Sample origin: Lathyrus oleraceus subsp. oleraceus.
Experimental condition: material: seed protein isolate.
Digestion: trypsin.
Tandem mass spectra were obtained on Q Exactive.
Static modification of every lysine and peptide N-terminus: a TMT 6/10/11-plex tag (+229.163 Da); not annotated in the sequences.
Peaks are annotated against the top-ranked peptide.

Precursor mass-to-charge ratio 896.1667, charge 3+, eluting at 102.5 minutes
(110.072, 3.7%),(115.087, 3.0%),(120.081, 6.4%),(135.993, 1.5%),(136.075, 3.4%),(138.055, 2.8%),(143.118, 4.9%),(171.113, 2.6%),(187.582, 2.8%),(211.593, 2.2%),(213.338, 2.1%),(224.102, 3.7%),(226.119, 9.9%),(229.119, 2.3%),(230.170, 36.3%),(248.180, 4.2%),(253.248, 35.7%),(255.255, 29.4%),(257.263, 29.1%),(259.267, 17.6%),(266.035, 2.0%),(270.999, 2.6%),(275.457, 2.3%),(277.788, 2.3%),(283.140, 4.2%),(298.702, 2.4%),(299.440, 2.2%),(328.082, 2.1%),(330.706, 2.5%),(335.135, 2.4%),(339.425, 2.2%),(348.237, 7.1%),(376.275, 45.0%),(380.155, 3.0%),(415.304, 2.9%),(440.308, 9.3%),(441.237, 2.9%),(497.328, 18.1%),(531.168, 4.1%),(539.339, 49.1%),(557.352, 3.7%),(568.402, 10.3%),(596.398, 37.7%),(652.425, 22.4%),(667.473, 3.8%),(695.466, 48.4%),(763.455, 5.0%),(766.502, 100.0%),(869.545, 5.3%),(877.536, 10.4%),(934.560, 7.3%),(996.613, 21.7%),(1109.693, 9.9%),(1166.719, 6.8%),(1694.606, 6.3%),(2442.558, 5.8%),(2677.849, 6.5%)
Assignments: 376.275 = y1 +K | 539.339 = y2 +Y | 652.425 = y3 +L | 877.536 = y5 +PQ | 934.560 = y6 +G | 440.308 = b2 +PL | 497.328 = b3 +G | 596.398 = b4 +V | 695.466 = b5 +V | 766.502 = b6 +A | 996.613 = b8 +MV | 1109.693 = b9 +L | 1166.719 = b10 +G | 763.455 = y4-NH3 | 568.402 = a4 | 667.473 = a5 | 143.118 = int(LG-CO) | 171.113 = int(LG) | 226.119 = int(PQ) | 229.119 = int(ID) | 283.140 = int(GPQ) | 136.075 = Imm-Y | 230.170 = intact tag
Suggested sequence: PLGVVAMVLGIDDENGPQLYK, 0.99
Molecular formula: C116[13C]8H202N26[15N]2O35S
Mass error: -1.3 ppm
Protein: Proteasome subunit alpha type (KIW84_013565, A0A9D5BKT1)
Protein positions: 133-153
Order not shown by the fragments: P1-L2, M7-V8, I11-N15, P17-Q18